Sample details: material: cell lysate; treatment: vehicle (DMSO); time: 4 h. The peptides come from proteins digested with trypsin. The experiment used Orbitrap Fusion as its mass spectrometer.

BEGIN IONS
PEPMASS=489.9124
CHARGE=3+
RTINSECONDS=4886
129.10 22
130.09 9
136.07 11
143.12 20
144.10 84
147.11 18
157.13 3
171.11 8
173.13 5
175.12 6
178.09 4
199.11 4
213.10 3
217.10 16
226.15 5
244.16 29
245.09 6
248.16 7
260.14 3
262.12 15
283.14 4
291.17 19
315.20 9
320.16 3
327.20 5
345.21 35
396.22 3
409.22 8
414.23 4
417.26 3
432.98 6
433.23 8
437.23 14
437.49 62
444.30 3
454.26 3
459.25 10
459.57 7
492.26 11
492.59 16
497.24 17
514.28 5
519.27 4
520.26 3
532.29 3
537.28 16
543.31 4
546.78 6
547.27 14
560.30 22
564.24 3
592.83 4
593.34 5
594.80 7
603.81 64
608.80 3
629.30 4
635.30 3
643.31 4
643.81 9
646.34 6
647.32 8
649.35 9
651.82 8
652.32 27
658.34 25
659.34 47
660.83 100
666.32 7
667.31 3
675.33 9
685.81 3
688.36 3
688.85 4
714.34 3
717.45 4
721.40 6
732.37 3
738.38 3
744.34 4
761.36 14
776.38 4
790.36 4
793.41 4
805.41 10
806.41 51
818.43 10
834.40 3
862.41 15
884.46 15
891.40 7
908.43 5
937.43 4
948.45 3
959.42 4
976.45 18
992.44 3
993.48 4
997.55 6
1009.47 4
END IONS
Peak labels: y(1) +K (147.11), y(2) +T (248.16), y(3) +P (345.21), y(4) +N (459.25), y(5) +T (560.30), y(6) +D (675.33), y(7) +D (790.36), y(8) +F (937.43), y(9)^2 +R (547.27), y(10)^2 +L (603.81), y(11)^2 +N (660.83), b(2) +FN (262.12), b(6) (793.41), b(7) +D (908.43), b(8) +T (1009.47), y(1)-H2O (129.10), y(1)-NH3 (130.09), y(3)-H2O (327.20), y(10)-H2O^2 (594.80), y(11)-H2O^2 (651.82), b(2)-NH3 (245.09), b(4)-NH3 (514.28), b(6)-NH3 (776.38), b(7)-NH3 (891.40), b(8)-NH3 (992.44), b(11)-H2O^2 (652.32), LRF internal (417.26), LRFD internal (532.29)
Best candidate: FNLRFDDTNPTK
Match probability: 99%
Chemical formula: C65H98N18O21
Theoretical neutral mass: 1466.7154 Da
Cleavages seen: 11 of 11
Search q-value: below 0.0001
Observed mass: 1466.715 Da
Residues whose order the peaks leave open: none
Probably co-isolated: GIDGKIYAIQYAR, charge 3, m/z 489.94; its peaks: b(2) (171.11), y(1) (175.12), y(3) (409.22), y(4) (537.28), y(6) (721.40), y(7) (884.46), y(8) (997.55)